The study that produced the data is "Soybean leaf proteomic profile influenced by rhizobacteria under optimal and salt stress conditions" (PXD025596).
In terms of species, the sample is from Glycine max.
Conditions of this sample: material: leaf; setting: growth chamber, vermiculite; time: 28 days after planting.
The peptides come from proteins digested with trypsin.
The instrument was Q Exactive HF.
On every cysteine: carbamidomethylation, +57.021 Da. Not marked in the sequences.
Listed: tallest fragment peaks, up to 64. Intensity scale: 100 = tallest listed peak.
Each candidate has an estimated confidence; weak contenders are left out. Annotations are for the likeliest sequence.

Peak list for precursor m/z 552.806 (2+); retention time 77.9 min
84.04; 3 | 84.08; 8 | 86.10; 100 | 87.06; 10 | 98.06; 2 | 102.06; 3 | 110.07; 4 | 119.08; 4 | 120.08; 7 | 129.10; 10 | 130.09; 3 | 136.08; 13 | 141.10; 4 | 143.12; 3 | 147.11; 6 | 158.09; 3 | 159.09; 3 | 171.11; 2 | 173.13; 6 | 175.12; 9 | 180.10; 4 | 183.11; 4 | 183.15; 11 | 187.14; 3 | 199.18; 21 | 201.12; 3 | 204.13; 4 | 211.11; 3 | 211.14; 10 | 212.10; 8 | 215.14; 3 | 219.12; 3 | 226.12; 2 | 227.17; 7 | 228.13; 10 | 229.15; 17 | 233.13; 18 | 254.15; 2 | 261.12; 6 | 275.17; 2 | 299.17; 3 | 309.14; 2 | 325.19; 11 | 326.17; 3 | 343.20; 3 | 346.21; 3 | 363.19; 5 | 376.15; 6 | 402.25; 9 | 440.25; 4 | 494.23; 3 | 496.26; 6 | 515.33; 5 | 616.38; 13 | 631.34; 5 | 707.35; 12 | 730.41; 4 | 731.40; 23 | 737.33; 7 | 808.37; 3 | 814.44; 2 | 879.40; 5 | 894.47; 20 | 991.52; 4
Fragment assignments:
* 175.12 = y1 +R
* 402.25 = y4 +GAV
* 515.33 = y5 +I
* 616.38 = y6 +T
* 731.40 = y7 +D
* 894.47 = y8 +Y
* 991.52 = y9 +P
* 496.26 = y9++
* 211.14 = b2 +LP
* 158.09 = y1-NH3
* 183.15 = a2
* 143.12 = int IG-CO
* 171.11 = int IG
* 187.14 = int TI-CO
* 215.14 = int TI
* 233.13 = int PY-CO
* 261.12 = int PY
* 343.20 = int TIGA
* 376.15 = int PYD
* 86.10 = imm(L/I)
* 136.08 = imm(Y)
First choice: LPYDTIGAVR, 99%
Mods: none
Chemical formula: C50H81N13O15
Monoisotopic mass: 1103.5975 Da
Share of listed intensity explained: 53%
Backbone bonds with an ion: 7 of 9
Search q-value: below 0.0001
Precursor neutral mass: 1103.597 Da
Probably co-isolated: LNAAGWMSEK/2 at m/z 553.77, with y1 147.11, b2 228.13, b3 299.17, y3 363.19, y4 494.23, y6 737.33, y7 808.37, y8 879.40